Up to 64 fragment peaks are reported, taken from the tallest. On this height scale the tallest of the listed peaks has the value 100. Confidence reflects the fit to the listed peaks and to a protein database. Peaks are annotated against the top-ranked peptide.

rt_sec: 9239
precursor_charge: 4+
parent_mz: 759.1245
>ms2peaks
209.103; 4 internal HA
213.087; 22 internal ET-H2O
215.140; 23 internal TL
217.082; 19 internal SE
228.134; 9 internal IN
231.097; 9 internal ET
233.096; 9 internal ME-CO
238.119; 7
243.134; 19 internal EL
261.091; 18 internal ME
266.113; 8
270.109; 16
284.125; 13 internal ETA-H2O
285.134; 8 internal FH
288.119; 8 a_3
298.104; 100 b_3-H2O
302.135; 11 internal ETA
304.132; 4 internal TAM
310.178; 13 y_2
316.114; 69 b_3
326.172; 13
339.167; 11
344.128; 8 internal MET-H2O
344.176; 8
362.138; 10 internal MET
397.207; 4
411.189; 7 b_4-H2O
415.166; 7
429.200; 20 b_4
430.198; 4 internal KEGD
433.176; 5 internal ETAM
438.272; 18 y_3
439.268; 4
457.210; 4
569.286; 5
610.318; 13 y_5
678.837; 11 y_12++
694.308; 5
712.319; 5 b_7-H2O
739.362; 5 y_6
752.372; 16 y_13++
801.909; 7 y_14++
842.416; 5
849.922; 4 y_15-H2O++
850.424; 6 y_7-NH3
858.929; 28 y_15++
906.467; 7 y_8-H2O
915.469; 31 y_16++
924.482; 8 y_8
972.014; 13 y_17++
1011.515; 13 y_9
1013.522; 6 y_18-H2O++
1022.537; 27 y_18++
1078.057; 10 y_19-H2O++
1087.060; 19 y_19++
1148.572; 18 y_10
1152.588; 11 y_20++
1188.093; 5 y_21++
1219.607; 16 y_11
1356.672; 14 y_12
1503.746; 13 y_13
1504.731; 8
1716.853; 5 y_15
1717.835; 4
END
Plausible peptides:
1. [Acetyl]-GSELETAMETLINVFHAHSGKEGDKYK (0.99)
Modifications: acetylation on the N-terminus | Calculated mass: 3032.4550 Da | Precursor mass error: +4.6 ppm | Matched intensity: 87% | Bonds covered: 20 of 26 | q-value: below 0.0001 | Species: Felis catus | Precursor neutral mass: 3032.469 Da

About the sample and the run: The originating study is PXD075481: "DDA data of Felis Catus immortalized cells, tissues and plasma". The sample comes from Felis catus. Digested with trypsin. Spectra from Q Exactive HF, fragmentation method HCD.